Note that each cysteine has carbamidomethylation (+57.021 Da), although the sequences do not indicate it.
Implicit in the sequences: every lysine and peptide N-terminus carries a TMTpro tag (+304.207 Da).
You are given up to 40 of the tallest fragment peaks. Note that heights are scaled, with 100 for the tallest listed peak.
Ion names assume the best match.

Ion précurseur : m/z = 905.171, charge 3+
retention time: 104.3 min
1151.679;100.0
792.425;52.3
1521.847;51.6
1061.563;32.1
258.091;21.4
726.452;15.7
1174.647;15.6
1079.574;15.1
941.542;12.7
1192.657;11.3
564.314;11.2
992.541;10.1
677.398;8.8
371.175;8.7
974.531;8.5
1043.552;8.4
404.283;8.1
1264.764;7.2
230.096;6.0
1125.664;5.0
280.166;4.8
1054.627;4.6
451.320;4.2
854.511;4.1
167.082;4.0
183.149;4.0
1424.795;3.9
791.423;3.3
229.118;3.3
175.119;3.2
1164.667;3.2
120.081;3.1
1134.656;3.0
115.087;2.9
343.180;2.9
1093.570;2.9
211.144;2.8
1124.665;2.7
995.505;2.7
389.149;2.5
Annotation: 175.119 y1; 183.149 int(LP-CO); 211.144 int(LP); 229.118 int(LD); 230.096 int(PC-CO); 258.091 int(PC); 371.175 int(LPC); 389.149 int(CLD); 404.283 b1; 564.314 b2; 677.398 b3; 726.452 y6; 792.425 b4; 854.511 y7; 941.542 y8; 974.531 b6-H2O; 992.541 b6; 1054.627 y9; 1061.563 b7-H2O; 1079.574 b7; 1134.656 y10-NH3; 1151.679 y10; 1164.667 a8; 1174.647 b8-H2O; 1192.657 b8; 1264.764 y11; 1424.795 y12; 1521.847 y13
Sequence: VCLDLSSLPCIPLSQPVELLR
Estimated confidence: 0.99
Other contenders: -
PTMs: only the fixed ones
Bond coverage: 15 of 20
Protein: Protein arginine methyltransferase 9 (Prmt9, A0A8I6AMT6)
Location: 768-788
Protein's organism: Rattus norvegicus
Precursor neutral mass: 2712.491 Da
Order taken from the database: L5-S6, P16-L20

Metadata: This one is from Rattus norvegicus. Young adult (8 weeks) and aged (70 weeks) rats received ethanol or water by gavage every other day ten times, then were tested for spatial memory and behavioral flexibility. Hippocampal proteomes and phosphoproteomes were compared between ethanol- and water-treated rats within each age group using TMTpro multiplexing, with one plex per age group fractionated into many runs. The sample: material: hippocampus; time: aged (70 weeks old at start); tmt mix: ethanol gavage and water gavage rats; fraction: 15. Digestion was done with trypsin. The spectra were recorded on Q Exactive HF.